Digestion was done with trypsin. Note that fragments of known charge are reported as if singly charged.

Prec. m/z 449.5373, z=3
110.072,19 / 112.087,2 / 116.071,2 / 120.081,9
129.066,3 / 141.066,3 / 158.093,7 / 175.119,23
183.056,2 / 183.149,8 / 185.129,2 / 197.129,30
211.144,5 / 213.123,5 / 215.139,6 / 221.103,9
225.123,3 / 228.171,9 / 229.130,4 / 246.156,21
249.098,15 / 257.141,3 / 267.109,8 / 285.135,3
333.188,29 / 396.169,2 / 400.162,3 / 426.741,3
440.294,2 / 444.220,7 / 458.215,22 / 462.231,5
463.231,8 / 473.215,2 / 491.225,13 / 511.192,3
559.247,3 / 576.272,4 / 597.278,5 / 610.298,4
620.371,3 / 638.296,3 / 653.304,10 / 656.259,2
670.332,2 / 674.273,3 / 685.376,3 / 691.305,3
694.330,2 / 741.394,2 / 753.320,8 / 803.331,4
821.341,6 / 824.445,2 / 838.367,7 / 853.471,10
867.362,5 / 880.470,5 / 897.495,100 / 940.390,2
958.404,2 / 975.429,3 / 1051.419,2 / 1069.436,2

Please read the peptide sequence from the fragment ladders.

Neutral precursor mass: 1345.590 Da, from m/z 449.5373 at charge 3+.

Here is the y series, read from the C-terminus and starting from water plus a proton (19.018):
y1 175.119: +156.101 = R
y2 246.156: +71.037 = A
y3 333.188: +87.032 = S
y4 462.231: +129.043 = E
y5 576.272: +114.041 = N
y6 691.305: +115.033 = D
y7 838.367: +147.062 = F
y8 975.429: +137.062 = H
Last y -> MH+ (whole peptide): 371.17 = an unread stretch

Partial sequence: (371.17 Da)HFDNESAR.

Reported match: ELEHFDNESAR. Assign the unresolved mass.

371.17 Da is ELE, whose residues add up to 371.169.
Calculated mass 1345.590 Da; observed 1345.590 Da.

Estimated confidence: 0.99
Ion assignments:
175.119,y1
246.156,y2
333.188,y3
462.231,y4
576.272,y5
691.305,y6
838.367,y7
975.429,y8
158.093,y1-17
229.130,y2-17
444.220,y4-18
559.247,y5-17
674.273,y6-17
821.341,y7-17
958.404,y8-17
225.123,b2-18
491.225,b4-18
638.296,b5-18
753.320,b6-18
867.362,b7-18
215.139,a2
400.162,int(HFD)
110.072,imm. H
112.087,imm. R-17
120.081,imm. F